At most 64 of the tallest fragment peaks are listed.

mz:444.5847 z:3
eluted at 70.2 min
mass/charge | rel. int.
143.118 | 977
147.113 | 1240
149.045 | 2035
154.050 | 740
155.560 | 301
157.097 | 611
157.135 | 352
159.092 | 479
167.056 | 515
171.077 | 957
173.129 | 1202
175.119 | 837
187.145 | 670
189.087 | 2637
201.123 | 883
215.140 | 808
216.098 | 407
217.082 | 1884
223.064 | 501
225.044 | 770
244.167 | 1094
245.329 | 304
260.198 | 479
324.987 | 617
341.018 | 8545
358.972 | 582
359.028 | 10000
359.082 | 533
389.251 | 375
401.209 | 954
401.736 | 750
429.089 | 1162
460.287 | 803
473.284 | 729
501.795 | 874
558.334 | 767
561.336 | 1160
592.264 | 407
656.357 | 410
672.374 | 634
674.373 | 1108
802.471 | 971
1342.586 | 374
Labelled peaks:
a2	189.087
b2	217.082
y1	147.113
y6	674.373
y7	802.471
y9++	501.795
y10++	558.334
y7++	401.736
y3++	187.145
y2	260.198
y6-H2O	656.357
Proposed peptides:
  SELSLKEGDIIK - almost certain, 99%
Molecular formula: C58H102N14O21 | Theoretical neutral mass: 1330.7344 Da | Precursor mass error: -1.6 ppm | Explained intensity: 22% | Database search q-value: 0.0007 | From protein: Proto-oncogene vav (Vav1, P27870) | Residues: 799-810 | Species: Mus musculus | Residues the ladder does not order: S1-E2, S4-L5, E7-D9

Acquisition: This sample is of Mus musculus origin. The protease here was trypsin. The spectra come from Orbitrap Exploris 480, and fragmentation was by HCD.